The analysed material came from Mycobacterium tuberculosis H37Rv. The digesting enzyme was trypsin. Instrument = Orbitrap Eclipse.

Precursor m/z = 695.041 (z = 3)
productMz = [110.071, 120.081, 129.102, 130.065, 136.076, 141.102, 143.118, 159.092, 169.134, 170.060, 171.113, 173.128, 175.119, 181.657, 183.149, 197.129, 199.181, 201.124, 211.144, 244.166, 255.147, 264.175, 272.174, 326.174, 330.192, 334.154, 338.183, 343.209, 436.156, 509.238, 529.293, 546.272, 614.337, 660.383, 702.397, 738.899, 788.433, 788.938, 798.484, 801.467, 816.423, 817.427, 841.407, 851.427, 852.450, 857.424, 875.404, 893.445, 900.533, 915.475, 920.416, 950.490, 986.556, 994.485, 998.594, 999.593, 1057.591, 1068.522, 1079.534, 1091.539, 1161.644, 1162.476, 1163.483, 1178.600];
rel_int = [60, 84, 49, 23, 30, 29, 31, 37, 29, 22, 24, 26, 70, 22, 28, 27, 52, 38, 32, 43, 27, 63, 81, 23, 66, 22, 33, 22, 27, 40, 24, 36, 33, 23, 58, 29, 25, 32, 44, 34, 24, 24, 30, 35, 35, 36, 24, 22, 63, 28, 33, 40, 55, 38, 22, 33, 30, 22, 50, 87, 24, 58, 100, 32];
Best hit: IEHQVAHEVVAEVDVRPR - fairly high
Modified residues: none; Molecular formula: C90H147N29O28; Theoretical neutral mass: 2082.0970 Da; Matched intensity: 16%; Backbone bonds with an ion: 5 of 17; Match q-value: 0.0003; Protein match: Putative ligase Rv1013 (pks16, O05598); Position in protein: 499-516; Protein's organism: Mycobacterium tuberculosis; Order not fixed by the main ion series: I1-Q4, A6-D14, V15-R16
Fragment matches:
* 175.119 = y_1
* 272.174 = y_2
* 264.175 = y_4++
* 738.899 = y_13++
* 788.433 = y_14++
* 255.147 = y_2-NH3
* 110.071 = imm(H)
* 788.938 = y_14++ isotope
Probably mixed in: LPVEVELASEFR (2+, m/z 694.88): b_2 211.144, y_7 851.427, y_8 950.490, y_9 1079.534, y_10 1178.600